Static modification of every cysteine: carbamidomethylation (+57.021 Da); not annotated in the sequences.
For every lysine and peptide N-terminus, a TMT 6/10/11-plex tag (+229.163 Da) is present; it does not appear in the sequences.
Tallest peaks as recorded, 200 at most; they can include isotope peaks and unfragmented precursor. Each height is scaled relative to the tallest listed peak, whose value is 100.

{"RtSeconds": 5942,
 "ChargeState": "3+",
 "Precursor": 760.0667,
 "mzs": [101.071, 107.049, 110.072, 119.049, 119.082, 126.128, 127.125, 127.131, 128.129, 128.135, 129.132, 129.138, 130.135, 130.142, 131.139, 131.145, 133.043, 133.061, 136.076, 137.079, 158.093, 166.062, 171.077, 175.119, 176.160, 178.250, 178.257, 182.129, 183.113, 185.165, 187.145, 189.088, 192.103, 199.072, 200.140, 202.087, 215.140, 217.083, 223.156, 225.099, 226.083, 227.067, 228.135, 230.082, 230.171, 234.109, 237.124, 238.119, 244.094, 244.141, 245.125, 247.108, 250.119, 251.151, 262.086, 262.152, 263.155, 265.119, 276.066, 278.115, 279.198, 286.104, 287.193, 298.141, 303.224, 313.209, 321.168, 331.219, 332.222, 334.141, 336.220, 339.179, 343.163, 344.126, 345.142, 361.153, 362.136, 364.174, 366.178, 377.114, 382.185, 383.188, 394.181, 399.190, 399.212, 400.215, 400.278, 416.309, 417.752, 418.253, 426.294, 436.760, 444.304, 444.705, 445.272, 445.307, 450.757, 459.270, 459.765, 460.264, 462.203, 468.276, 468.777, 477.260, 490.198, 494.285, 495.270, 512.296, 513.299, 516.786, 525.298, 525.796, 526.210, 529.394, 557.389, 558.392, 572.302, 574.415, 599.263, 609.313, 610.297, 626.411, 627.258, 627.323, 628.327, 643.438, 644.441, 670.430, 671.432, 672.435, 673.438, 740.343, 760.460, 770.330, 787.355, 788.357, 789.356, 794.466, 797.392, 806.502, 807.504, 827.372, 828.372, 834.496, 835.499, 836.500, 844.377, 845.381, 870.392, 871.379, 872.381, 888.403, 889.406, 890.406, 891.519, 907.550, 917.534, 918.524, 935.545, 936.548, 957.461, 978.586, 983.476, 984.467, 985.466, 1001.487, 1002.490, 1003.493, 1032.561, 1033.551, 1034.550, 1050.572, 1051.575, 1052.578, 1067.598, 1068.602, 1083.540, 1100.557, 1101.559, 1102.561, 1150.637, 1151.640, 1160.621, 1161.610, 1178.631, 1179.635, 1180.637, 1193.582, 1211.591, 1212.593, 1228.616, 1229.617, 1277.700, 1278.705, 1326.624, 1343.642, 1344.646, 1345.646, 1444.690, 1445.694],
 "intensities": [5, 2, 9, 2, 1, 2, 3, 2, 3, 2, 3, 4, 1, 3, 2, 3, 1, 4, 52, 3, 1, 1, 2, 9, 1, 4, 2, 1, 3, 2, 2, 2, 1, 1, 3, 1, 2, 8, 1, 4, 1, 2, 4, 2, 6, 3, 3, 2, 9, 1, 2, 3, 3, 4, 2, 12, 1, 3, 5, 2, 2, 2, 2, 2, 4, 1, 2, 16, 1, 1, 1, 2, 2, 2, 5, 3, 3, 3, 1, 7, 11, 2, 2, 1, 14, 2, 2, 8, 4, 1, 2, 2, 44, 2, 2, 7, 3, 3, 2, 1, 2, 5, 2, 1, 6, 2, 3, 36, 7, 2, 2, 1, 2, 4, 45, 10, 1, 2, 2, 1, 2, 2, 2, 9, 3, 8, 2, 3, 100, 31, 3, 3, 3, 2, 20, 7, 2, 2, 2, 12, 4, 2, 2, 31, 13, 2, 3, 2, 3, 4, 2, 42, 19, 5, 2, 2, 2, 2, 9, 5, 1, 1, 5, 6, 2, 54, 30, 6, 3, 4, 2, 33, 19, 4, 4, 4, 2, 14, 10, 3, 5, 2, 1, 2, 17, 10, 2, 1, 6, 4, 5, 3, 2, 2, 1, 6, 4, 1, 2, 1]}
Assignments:
175.12 y1
262.15 y2
399.21 y3
512.30 y4
627.32 y5
787.36 y6
394.18 y6 2+
888.40 y7
444.71 y7 2+
1001.49 y8
1100.56 y9
1228.62 y10
1343.64 y11
1444.69 y12
331.22 b1
444.30 b2
557.39 b3
671.43 b4
834.50 b5
935.55 b6
1050.57 b7
1178.63 b8
1277.70 b9
158.09 y1-NH3
244.14 y2-H2O
245.13 y2-NH3
382.19 y3-NH3
494.29 y4-H2O
495.27 y4-NH3
609.31 y5-H2O
610.30 y5-NH3
770.33 y6-NH3
870.39 y7-H2O
871.38 y7-NH3
983.48 y8-H2O
984.47 y8-NH3
1083.54 y9-NH3
1211.59 y10-NH3
1326.62 y11-NH3
426.29 b2-H2O
917.53 b6-H2O
918.52 b6-NH3
1032.56 b7-H2O
1033.55 b7-NH3
1160.62 b8-H2O
1161.61 b8-NH3
303.22 a1
416.31 a2
529.39 a3
643.44 a4
806.50 a5
907.55 a6
1150.64 a8
187.15 int. LT-CO
189.09 int. TD-CO
199.07 int. TD-H2O
200.14 int. LN-CO
215.14 int. LT
217.08 int. TD
223.16 int. IH-CO
225.10 int. HS
228.14 int. LN
237.12 int. YT-CO
244.09 int. DQ
247.11 int. YT-H2O
250.12 int. NY-CO
251.15 int. IH
262.09 int. TC
265.12 int. YT
276.07 int. CD
278.12 int. NY
343.16 int. DQV
345.14 int. TDQ
366.18 int. DIH
377.11 int. TCD
490.20 int. LTCD
526.21 int. CDIH
101.07 imm Q
110.07 imm H
133.04 imm C(cam)
136.08 imm Y
230.17 tag ion
126.13 reporter
127.13 reporter
127.13 reporter
128.13 reporter
128.14 reporter
129.13 reporter
129.14 reporter
130.14 reporter
130.14 reporter
131.14 reporter
131.15 reporter
137.08 imm Y 13C
263.16 y2 13C
332.22 b1 13C
383.19 y3-NH3 13C
400.22 y3 13C
445.31 b2 13C
513.30 y4 13C
558.39 b3 13C
628.33 y5 13C
644.44 a4 13C
672.44 b4 13C
673.44 b4 13C2
788.36 y6 13C
789.36 y6 13C2
807.50 a5 13C
835.50 b5 13C
836.50 b5 13C2
872.38 y7-NH3 13C
889.41 y7 13C
890.41 y7 13C2
936.55 b6 13C
985.47 y8-NH3 13C
1002.49 y8 13C
1003.49 y8 13C2
1034.55 b7-NH3 13C
1051.58 b7 13C
1052.58 b7 13C2
1101.56 y9 13C
1102.56 y9 13C2
1151.64 a8 13C
1179.64 b8 13C
1180.64 b8 13C2
1212.59 y10-NH3 13C
1229.62 y10 13C
1278.71 b9 13C
1344.65 y11 13C
1345.65 y11 13C2
1445.69 y12 13C
Candidates:
1. TILNYTDQVLTCDIHSR: very high
Modifications: only the fixed ones
Intensity explained: 88%
Observed mass: 2277.178 Da

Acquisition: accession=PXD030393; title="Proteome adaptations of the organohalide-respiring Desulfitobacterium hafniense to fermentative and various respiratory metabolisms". The sample derives from Desulfitobacterium hafniense DCB-2. Sample conditions: strain: DCB-2; material: cells; extract: OFF-Gel peptide fraction; fraction: 05. For digestion, trypsin was used. MS2 spectra: HCD, acquired on Orbitrap Fusion Lumos.